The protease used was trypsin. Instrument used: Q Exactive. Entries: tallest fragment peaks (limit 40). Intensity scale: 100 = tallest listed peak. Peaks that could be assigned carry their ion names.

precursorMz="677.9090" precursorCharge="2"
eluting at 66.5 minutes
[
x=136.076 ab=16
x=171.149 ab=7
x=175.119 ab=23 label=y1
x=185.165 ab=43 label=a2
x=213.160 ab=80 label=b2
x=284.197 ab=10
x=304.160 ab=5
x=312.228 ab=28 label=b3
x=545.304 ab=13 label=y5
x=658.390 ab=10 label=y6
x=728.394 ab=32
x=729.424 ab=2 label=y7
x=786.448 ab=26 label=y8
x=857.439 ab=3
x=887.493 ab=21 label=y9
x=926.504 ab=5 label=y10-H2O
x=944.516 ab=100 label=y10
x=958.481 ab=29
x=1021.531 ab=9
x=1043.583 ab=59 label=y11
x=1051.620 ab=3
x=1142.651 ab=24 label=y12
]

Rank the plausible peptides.
VLVVGTGAIGEAIR
Confidence: secure, 99%

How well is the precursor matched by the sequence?
The error is +4.0 ppm, given a calculated m/z of 677.9063.

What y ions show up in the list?
y1, y5, y6, y7, y8, y9, y10, y11 and y12.

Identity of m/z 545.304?
The m/z 545.304 peak is y5, meaning the last 5 residues (GEAIR), charge 1+.